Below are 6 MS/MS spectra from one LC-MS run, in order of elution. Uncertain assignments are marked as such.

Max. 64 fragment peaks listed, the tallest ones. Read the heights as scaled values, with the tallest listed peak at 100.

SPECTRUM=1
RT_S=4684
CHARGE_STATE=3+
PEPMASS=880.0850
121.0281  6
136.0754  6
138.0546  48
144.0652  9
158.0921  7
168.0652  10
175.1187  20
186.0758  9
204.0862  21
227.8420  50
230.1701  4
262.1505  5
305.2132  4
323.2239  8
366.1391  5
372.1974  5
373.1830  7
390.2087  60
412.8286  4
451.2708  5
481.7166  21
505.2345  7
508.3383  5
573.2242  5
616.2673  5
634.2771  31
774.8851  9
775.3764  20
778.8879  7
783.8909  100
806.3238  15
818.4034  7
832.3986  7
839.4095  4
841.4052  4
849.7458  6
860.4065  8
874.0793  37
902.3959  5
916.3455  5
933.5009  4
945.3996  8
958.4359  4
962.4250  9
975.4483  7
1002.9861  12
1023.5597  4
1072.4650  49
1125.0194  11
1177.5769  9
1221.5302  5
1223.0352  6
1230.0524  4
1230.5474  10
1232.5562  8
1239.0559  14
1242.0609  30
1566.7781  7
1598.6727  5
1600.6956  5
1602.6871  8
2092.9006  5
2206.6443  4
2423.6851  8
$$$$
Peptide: (tmtpro)-TNC(cam)YNN(deam)GK(tmtpro)DRGDEDQSR (high)
Mass error: -0.1 ppm; Backbone bonds with an ion: 9 of 16; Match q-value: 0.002; Species: Homo sapiens; Neutral mass: 2637.233 Da
Interpreted peaks: 136.0754 = Y immonium | 158.0921 = y1-NH3 | 175.1187 = y1 | 262.1505 = y2 | 305.2132 = intact tag | 372.1974 = y3-H2O | 373.1830 = y3-NH3 | 390.2087 = y3 | 481.7166 = y8++ | 505.2345 = y4 | 616.2673 = y5-H2O | 634.2771 = y5 | 774.8851 = y11-H2O++ | 775.3764 = y11-NH3++ | 783.8909 = y11++ | 806.3238 = y7 | 832.3986 = y12-H2O++ | 841.4052 = y12++ | 874.0793 = prec-H2O+++ | 945.3996 = y8-NH3 | 962.4250 = y8 | 1002.9861 = b12++ | 1072.4650 = b6 | 1125.0194 = b14++ | 1232.5562 = b16++ | 1566.7781 = y11

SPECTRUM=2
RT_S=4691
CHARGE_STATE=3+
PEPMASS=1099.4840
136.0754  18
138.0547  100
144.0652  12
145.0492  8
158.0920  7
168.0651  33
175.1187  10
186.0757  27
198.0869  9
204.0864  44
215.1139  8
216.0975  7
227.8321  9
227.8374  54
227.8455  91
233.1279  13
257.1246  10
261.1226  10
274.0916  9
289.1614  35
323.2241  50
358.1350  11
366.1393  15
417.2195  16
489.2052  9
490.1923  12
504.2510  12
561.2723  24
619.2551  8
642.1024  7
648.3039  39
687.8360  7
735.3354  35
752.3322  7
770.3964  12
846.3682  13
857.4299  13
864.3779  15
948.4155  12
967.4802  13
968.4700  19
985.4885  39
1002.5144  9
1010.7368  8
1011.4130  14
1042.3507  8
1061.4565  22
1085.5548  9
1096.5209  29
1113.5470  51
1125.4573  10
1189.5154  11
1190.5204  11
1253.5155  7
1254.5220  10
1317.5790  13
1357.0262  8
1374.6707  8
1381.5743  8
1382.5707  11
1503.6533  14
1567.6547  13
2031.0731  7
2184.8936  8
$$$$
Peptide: (tmtpro)-QSSYSQQPYNN(deam)QGQQQNM(ox)ESSGSQGGR (low); alternatively (tmtpro)-QSSYSQQPYN(deam)NQGQQQNM(ox)ESSGSQGGR (very low); alternatively (tmtpro)-QSSYSQQPYNNQGQ(deam)QQNM(ox)ESSGSQGGR (very low); alternatively (tmtpro)-QSSYSQQPYNNQGQQ(deam)QNM(ox)ESSGSQGGR (very low)
The peaks do not settle the modification site.
Species: Homo sapiens; Neutral mass: 3295.430 Da
Interpreted peaks (first sequence): 136.0754 = Y immonium | 158.0920 = y1-NH3 | 175.1187 = y1 | 215.1139 = y2-NH3 | 289.1614 = y3 | 358.1350 = int. NN(deam)Q | 417.2195 = y4 | 490.1923 = int. PYNN(deam) | 504.2510 = y5 | 561.2723 = y6 | 648.3039 = y7 | 735.3354 = y8 | 770.3964 = b4 | 846.3682 = y9-H2O | 857.4299 = b5 | 864.3779 = y9 | 967.4802 = b6-H2O | 968.4700 = b6-NH3 | 985.4885 = b6 | 1011.4130 = y10 | 1061.4565 = y11-CH4SO | 1085.5548 = a7 | 1096.5209 = b7-NH3 | 1113.5470 = b7 | 1125.4573 = y11 | 1189.5154 = y12-CH4SO | 1190.5204 = y12-CH4SO iso1 | 1253.5155 = y12 | 1254.5220 = y12 iso1 | 1317.5790 = y13-CH4SO | 1381.5743 = y13 | 1382.5707 = y13 iso1

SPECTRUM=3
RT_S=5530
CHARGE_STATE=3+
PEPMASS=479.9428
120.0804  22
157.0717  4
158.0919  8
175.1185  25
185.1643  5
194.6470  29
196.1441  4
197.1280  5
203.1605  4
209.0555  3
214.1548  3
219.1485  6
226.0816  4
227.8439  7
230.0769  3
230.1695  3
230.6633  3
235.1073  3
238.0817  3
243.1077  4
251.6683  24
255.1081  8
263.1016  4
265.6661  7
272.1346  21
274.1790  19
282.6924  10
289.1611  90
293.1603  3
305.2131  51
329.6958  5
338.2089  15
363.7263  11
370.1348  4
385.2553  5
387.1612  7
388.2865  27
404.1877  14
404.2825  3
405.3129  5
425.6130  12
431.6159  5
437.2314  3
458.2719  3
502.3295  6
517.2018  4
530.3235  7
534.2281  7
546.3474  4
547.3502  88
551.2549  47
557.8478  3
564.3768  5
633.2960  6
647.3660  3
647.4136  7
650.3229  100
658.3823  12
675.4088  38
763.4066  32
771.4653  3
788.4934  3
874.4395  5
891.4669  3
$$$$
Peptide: K(tmtpro)NQIVFDNR (low); alternatively (tmtpro)-KNQIVFDNR (low)
The peaks do not settle the modification site.
Species: Homo sapiens; Neutral mass: 1436.807 Da
Interpreted peaks (first sequence): 120.0804 = F immonium | 158.0919 = y1-NH3 | 175.1185 = y1 | 230.0769 = int. DN | 235.1073 = int. FD-CO | 243.1077 = int. NQ | 263.1016 = int. FD | 265.6661 = b2-NH3++ | 272.1346 = y2-NH3 | 274.1790 = b2++ | 289.1611 = y2 | 305.2131 = intact tag | 329.6958 = b3-NH3++ | 338.2089 = b3++ | 387.1612 = y3-NH3 | 404.1877 = y3 | 405.3129 = a1 | 437.2314 = y7-H2O++ | 530.3235 = b2-NH3 | 534.2281 = y4-NH3 | 547.3502 = b2 | 551.2549 = y4 | 633.2960 = y5-NH3 | 647.4136 = a3 | 650.3229 = y5 | 658.3823 = b3-NH3 | 675.4088 = b3 | 763.4066 = y6 | 771.4653 = b4-NH3 | 788.4934 = b4 | 874.4395 = y7-NH3 | 891.4669 = y7

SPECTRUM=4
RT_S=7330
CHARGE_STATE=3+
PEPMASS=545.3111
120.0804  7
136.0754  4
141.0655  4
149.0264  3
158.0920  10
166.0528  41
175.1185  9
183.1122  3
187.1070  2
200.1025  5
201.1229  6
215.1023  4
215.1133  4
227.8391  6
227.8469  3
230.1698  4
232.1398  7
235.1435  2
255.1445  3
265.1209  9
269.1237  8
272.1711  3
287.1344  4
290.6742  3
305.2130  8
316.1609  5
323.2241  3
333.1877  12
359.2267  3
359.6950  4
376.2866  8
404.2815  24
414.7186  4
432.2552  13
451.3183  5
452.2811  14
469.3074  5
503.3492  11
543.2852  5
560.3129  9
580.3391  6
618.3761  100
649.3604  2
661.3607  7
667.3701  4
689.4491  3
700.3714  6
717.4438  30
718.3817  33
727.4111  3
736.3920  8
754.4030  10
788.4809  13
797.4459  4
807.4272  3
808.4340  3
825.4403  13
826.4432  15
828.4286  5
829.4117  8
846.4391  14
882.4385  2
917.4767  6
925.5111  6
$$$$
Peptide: (tmtpro)-VVDVAQGTQVTGR (high)
Mass error: -0.3 ppm; Backbone bonds with an ion: 12 of 12; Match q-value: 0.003; Species: Homo sapiens; Neutral mass: 1632.911 Da
Interpreted peaks: 158.0920 = y1-NH3 | 175.1185 = y1 | 183.1122 = int. VT-H2O | 187.1070 = int. VD-CO | 200.1025 = int. AQ | 201.1229 = int. VT | 215.1023 = int. VD | 215.1133 = y2-NH3 | 232.1398 = y2 | 269.1237 = int. QGT-H2O | 287.1344 = int. QGT | 305.2130 = intact tag | 316.1609 = y3-NH3 | 333.1877 = y3 | 359.6950 = y7++ | 376.2866 = a1 | 404.2815 = b1 | 414.7186 = y8-H2O++ | 432.2552 = y4 | 503.3492 = b2 | 543.2852 = y5-NH3 | 560.3129 = y5 | 618.3761 = b3 | 661.3607 = y6 | 689.4491 = a4 | 700.3714 = y7-H2O | 717.4438 = b4 | 718.3817 = y7 | 788.4809 = b5 | 828.4286 = y8-H2O | 829.4117 = y8-NH3 | 846.4391 = y8 | 917.4767 = y9

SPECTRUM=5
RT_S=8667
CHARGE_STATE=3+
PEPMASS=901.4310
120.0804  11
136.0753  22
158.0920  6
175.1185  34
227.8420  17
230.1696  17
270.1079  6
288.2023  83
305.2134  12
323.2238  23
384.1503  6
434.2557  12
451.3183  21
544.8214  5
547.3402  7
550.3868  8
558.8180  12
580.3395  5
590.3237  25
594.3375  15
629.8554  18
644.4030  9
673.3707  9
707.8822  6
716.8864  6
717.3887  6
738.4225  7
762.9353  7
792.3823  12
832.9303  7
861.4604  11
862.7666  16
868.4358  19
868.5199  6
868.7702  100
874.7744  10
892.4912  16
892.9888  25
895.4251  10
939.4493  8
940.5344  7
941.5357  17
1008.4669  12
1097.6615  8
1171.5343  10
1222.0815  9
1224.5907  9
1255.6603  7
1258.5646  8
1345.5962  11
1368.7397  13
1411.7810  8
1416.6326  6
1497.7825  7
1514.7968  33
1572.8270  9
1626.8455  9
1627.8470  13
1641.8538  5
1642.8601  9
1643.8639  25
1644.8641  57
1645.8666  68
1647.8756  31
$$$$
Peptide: (tmtpro)-RLSPPSSSAASSYS(ph)FSDLNSTR as its M+1 isotope (fairly high)
Backbone bonds with an ion: 9 of 21; Species: Homo sapiens; Neutral mass: 2701.271 Da (M+1 peak)
Interpreted peaks: 120.0804 = F immonium | 136.0753 = Y immonium | 158.0920 = y1-NH3 | 175.1185 = y1 | 305.2134 = intact tag | 558.8180 = b8++ | 590.3237 = y5 | 594.3375 = b9++ | 629.8554 = b10++ | 644.4030 = b3-NH3 | 673.3707 = b11++ | 707.8822 = b12-H2O++ | 716.8864 = b12++ | 717.3887 = b12++ iso1 | 792.3823 = y7 | 832.9303 = b14-H3PO4++ | 868.4358 = prec-H3PO4+++ | 868.7702 = prec-H3PO4+++ iso1 | 895.4251 = prec-NH3+++ | 939.4493 = y8 | 1008.4669 = y9-H3PO4 | 1171.5343 = y10-H3PO4 | 1258.5646 = y11-H3PO4 | 1345.5962 = y12-H3PO4 | 1416.6326 = y13-H3PO4

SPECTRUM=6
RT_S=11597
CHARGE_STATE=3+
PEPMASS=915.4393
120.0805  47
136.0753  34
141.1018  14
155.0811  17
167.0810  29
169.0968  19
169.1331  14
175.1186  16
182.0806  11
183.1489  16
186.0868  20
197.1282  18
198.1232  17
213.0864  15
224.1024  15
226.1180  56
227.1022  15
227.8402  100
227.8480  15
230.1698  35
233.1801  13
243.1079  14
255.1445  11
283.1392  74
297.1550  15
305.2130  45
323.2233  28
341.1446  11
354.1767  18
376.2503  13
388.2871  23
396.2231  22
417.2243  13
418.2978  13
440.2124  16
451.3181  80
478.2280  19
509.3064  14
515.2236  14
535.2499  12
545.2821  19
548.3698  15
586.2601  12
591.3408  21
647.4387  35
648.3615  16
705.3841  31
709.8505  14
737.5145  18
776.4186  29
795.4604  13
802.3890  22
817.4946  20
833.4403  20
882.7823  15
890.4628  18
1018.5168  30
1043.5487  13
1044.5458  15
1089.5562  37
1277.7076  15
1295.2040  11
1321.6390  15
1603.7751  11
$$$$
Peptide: (tmtpro)-ASGAGGAGGQAYS(ph)PGQPQGLLGPQAY (high)
Mass error: +1.2 ppm; Backbone bonds with an ion: 13 of 25; Species: Homo sapiens; Neutral mass: 2743.296 Da
Interpreted peaks: 136.0753 = Y immonium | 182.0806 = y1 | 186.0868 = int. GAG | 243.1079 = int. GGQ | 283.1392 = int. PGQ | 297.1550 = int. PQA | 305.2130 = intact tag | 354.1767 = int. QPQ | 376.2503 = b1 | 396.2231 = int. PQGL | 478.2280 = y4 | 509.3064 = int. PQGLL | 535.2499 = y5 | 591.3408 = b4 | 648.3615 = b5 | 705.3841 = b6 | 776.4186 = b7 | 833.4403 = b8 | 882.7823 = prec-H3PO4+++ | 890.4628 = b9 | 1018.5168 = b10 | 1043.5487 = y10 | 1044.5458 = y10 iso1 | 1089.5562 = b11 | 1321.6390 = b13-H3PO4 | 1603.7751 = b16-H3PO4

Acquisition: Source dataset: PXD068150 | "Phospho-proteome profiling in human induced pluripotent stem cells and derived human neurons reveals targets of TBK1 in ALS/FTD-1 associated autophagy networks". The sample is from Homo sapiens. Sample conditions: method: TMTpro 18-plex, Orbitrap HCD MS2. Protease for the digest: trypsin. Spectra were acquired by HCD fragmentation.